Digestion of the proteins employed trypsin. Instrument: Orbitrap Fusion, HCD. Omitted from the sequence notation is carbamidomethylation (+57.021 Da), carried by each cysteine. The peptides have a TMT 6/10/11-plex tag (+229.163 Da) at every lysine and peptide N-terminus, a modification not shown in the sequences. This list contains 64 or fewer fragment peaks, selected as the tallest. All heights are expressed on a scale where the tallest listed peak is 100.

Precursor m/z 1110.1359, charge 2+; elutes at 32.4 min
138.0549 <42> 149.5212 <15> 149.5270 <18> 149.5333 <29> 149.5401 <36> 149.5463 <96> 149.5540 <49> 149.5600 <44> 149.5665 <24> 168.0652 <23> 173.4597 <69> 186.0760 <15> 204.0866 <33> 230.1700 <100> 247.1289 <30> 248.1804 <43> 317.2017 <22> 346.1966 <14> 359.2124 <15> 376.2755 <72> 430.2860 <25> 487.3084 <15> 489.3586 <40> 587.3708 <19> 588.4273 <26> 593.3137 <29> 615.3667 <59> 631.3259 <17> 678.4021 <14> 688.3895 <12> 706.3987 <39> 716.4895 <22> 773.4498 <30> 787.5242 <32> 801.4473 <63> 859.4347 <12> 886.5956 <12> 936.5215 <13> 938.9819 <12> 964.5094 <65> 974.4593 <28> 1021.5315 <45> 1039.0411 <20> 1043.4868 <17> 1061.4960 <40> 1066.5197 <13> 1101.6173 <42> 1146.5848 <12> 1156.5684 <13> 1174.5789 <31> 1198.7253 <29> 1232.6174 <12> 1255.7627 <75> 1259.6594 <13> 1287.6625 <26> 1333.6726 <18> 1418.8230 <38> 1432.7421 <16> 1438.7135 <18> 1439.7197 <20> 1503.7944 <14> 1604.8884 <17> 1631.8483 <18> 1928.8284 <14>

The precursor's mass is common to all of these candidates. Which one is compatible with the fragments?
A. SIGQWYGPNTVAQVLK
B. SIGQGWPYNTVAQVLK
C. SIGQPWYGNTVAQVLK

A = SIGQWYGPNTVAQVLK.

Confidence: 0.99
Marked peaks:
230.1700,whole tag
317.2017,b(1)
376.2755,y(1)
430.2860,b(2)
487.3084,b(3)
489.3586,y(2)
587.3708,a(4)
588.4273,y(3)
615.3667,b(4)
716.4895,y(4)
773.4498,a(5)
787.5242,y(5)
801.4473,b(5)
886.5956,y(6)
964.5094,b(6)
1021.5315,b(7)
1101.6173,p-NH3++
1198.7253,y(9)
1232.6174,b(9)
1255.7627,y(10)
1333.6726,b(10)
1418.8230,y(11)
1432.7421,b(11)
1503.7944,b(12)
1604.8884,y(12)
1631.8483,b(13)